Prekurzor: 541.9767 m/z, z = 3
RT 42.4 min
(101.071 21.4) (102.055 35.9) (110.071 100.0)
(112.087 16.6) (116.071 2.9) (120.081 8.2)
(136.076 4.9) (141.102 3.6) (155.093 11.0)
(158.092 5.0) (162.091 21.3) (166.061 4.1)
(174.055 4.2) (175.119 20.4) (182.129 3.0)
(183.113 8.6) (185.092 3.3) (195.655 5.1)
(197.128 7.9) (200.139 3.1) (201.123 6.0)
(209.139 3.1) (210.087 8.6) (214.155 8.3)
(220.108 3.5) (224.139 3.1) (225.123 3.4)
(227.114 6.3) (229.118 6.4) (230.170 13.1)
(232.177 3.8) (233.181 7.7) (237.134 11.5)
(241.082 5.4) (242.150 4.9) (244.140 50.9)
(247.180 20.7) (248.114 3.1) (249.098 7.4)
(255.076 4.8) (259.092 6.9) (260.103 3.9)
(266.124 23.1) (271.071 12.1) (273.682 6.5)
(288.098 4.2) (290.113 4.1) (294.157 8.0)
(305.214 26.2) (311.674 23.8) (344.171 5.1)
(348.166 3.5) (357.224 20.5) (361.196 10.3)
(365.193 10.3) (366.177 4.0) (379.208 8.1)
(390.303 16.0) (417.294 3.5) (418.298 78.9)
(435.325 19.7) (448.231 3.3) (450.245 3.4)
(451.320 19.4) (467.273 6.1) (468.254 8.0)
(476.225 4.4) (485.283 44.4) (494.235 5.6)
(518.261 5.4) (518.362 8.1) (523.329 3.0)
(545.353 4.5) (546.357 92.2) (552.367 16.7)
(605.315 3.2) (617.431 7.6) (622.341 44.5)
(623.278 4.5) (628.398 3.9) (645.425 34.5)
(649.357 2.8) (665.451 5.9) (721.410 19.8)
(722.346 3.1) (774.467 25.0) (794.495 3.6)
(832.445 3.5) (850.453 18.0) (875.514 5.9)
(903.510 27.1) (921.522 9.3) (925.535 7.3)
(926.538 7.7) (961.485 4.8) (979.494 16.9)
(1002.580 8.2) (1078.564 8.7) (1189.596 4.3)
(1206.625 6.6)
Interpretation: [TMTpro]-LQVEEVHQLS[Dehydrated]R [fairly high]
Modifications: a TMTpro tag on the N-terminus and dehydration on S10
Theoretical neutral mass: 1622.9065 Da
Precursor mass error: +1.1 ppm
Intensity explained: 73%
Bond coverage: 10 of 10
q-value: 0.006
Measured neutral mass: 1622.908 Da
Order taken from the database: none
Peaks accounted for:
mz,ion
101.071,imm. Q
102.055,imm. E
110.071,imm. H
112.087,imm. R-NH3
158.092,y(1)-NH3
175.119,y(1)
183.113,internal LS[Dehydrated]
201.123,internal VE-CO
209.139,internal VH-CO
214.155,internal QL-CO
227.114,y(2)-NH3
229.118,internal VE
237.134,internal VH
241.082,internal EE-H2O
242.150,internal QL
244.140,y(2)
259.092,internal EE
266.124,internal HQ
305.214,intact tag
311.674,y(5)^2
348.166,internal EVH-H2O
357.224,y(3)
365.193,internal VHQ
366.177,internal EVH
379.208,internal HQL
390.303,a(1)
418.298,b(1)
448.231,internal HQLS[Dehydrated]
467.273,y(4)-H2O
468.254,y(4)-NH3
485.283,y(4)
494.235,internal EVHQ
518.362,a(2)
546.357,b(2)
605.315,y(5)-NH3
617.431,a(3)
622.341,y(5)
628.398,b(3)-NH3
645.425,b(3)
721.410,y(6)
774.467,b(4)
832.445,y(7)-H2O
850.453,y(7)
875.514,a(5)
903.510,b(5)
961.485,y(8)-H2O
979.494,y(8)
1002.580,b(6)
1078.564,y(9)
1189.596,y(10)-NH3
1206.625,y(10)

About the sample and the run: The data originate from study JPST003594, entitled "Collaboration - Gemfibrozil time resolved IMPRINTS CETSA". This sample is of Homo sapiens origin. The sample: strain: PC3; fraction: 7. The proteins had been digested by trypsin. Fragment spectra were generated by HCD and measured on Q Exactive.